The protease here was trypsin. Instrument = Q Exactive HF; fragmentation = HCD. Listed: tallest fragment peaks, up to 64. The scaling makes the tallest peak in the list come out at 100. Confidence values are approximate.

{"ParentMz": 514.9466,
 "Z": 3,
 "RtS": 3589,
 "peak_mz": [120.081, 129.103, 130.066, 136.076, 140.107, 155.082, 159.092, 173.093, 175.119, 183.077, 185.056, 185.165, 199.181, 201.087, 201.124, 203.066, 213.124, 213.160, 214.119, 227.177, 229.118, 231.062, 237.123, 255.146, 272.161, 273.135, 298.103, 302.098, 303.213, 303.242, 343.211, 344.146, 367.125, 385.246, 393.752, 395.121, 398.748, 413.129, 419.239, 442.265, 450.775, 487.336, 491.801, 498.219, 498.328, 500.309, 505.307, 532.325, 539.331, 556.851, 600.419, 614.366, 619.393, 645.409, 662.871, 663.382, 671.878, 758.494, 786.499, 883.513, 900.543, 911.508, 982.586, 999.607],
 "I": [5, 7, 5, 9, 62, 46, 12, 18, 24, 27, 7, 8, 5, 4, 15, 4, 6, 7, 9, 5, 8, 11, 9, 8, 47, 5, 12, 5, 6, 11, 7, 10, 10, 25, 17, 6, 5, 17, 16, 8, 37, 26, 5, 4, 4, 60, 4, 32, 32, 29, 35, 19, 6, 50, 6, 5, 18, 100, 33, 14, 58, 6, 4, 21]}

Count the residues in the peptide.
A total of 12 residues.

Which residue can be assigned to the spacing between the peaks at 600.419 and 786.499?
They sit 186.080 apart, and that matches tryptophan (W) (residue mass 186.079).

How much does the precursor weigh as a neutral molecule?
Take the m/z, subtract 1.00728, multiply what remains by 3, and you get 1541.818 Da.

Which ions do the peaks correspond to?
159.092 W immonium; 173.093 a2; 175.119 y1; 183.077 b2-H2O; 185.165 int(IV-CO); 201.087 b2; 201.124 int(DI-CO); 203.066 int(DD-CO); 213.160 int(IV); 214.119 int(VN); 229.118 int(DI); 231.062 int(DD); 298.103 b3-H2O; 302.098 int(ADD); 303.213 y2; 344.146 int(DDI); 393.752 y5++; 413.129 b4-H2O; 442.265 y6-NH3++; 450.775 y6++; 487.336 y3; 491.801 y7-NH3++; 500.309 y7++; 556.851 y8++; 600.419 y4; 614.366 y9++; 662.871 y10-H2O++; 671.878 y10++; 786.499 y5; 883.513 y6-NH3; 900.543 y6; 982.586 y7-NH3; 999.607 y7

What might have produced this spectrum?
EADDIVNWLK(+56.03)KR (confidence 85%); or EADDIVNWLKK(+56.03)R (confidence 5%)
The site of the modification is ambiguous.

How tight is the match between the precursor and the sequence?
The calculated m/z is 514.9473, so the error is -1.4 ppm.

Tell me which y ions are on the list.
y1, y2, y3, y4, y5, y6, y7, y8, y9 and y10.

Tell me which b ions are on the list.
b2.